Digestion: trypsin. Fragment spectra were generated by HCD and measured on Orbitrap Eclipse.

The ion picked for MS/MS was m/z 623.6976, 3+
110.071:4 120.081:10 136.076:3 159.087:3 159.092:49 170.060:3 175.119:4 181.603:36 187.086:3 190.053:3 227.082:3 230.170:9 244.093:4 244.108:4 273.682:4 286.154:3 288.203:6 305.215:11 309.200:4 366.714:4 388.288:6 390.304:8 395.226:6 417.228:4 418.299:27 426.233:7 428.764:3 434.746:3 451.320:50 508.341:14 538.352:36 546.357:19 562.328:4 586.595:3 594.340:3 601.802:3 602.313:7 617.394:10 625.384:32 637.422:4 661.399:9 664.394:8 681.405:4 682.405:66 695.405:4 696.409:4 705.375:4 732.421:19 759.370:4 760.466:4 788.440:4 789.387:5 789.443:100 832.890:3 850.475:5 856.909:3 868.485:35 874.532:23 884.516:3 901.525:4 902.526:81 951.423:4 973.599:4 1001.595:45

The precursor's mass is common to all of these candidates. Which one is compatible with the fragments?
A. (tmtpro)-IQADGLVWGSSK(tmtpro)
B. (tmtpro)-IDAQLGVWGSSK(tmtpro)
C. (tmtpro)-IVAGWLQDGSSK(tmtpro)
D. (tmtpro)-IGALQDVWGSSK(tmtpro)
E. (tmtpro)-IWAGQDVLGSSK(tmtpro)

Choose A, (tmtpro)-IQADGLVWGSSK(tmtpro). b and y ions that find a matching peak: 13 for A, 10 for B, 5 for C, 10 for D and 5 for E.

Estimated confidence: firm
Peak labels:
m/z 159.092: imm W
m/z 244.093: int. ADG
m/z 244.108: int. WG
m/z 286.154: int. VW
m/z 305.215: tag ion
m/z 390.304: a1+
m/z 418.299: b1+
m/z 426.233: y5-NH3++
m/z 434.746: y5++
m/z 451.320: y1+
m/z 538.352: y2+
m/z 546.357: b2+
m/z 617.394: b3+
m/z 625.384: y3+
m/z 664.394: y4-H2O+
m/z 682.405: y4+
m/z 732.421: b4+
m/z 789.443: b5+
m/z 850.475: y5-H2O+
m/z 868.485: y5+
m/z 874.532: a6+
m/z 884.516: b6-H2O+
m/z 902.526: b6+
m/z 973.599: a7+
m/z 1001.595: b7+